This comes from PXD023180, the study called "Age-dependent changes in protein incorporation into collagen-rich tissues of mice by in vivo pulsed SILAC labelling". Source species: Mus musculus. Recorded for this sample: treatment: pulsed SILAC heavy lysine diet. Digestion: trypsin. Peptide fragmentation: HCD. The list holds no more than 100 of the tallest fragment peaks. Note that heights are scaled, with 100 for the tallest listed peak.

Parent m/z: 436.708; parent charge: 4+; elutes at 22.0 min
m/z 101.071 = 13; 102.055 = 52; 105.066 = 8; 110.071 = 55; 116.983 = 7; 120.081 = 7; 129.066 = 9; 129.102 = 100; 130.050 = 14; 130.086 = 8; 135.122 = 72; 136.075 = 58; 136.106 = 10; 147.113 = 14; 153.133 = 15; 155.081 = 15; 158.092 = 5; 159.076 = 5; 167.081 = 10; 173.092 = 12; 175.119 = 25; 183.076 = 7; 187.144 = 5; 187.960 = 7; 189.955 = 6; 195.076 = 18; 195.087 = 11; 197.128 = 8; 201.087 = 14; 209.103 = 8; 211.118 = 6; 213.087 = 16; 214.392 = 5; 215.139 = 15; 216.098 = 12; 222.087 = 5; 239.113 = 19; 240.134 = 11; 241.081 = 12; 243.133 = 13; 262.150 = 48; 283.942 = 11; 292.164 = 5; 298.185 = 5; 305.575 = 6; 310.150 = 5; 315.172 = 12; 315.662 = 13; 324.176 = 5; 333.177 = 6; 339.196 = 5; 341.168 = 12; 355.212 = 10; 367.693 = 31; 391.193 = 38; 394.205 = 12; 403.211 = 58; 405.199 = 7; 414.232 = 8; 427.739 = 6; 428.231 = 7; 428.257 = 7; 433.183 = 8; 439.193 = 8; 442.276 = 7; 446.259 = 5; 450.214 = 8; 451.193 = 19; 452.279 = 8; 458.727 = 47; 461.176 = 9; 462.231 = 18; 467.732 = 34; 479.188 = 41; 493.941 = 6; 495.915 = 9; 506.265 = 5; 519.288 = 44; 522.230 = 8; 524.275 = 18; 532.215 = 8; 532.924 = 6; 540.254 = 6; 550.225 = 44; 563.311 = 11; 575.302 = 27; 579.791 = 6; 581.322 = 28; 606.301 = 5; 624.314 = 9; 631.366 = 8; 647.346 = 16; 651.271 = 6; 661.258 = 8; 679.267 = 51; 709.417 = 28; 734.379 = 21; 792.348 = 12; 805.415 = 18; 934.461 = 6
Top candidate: EETHAELEASQKESR
P(correct): 0.99
Other candidates: none
Modifications: none
Backbone bonds with an ion: 12 of 14
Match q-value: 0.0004
From protein: Myosin-1 (Myh1, Q5SX40)
Taxon: Mus musculus
Neutral mass: 1742.803 Da
Cleavage: one end was not made by the enzyme
Order not fixed by the main ion series: A5-E6
Peak identities: 101.071: imm. Q | 102.055: a1 | 110.071: imm. H | 158.092: y1-NH3 | 159.076: int. AS | 173.092: int. AE-CO | 175.119: y1 | 183.076: int. AE-H2O | 201.087: int. AE | 209.103: int. HA | 211.118: int. TH-CO | 215.139: int. EL-CO | 216.098: int. SQ | 239.113: int. TH | 241.081: b2-H2O | 243.133: int. EL | 262.150: y2 | 310.150: int. THA | 315.172: y5-H2O 2+ | 315.662: y5-NH3 2+ | 324.176: y5 2+ | 367.693: y6 2+ | 391.193: y3 | 394.205: y7-H2O 2+ | 403.211: y7 2+ | 439.193: int. ETHA | 458.727: y8-H2O 2+ | 462.231: y12 3+ | 467.732: y8 2+ | 479.188: b4-H2O | 495.915: y13 3+ | 519.288: y4 | 524.275: y9 2+ | 550.225: b5-H2O | 579.791: y10-H2O 2+ | 624.314: y11 2+ | 647.346: y5 | 679.267: b6-H2O | 734.379: y6 | 792.348: b7-H2O | 805.415: y7 | 934.461: y8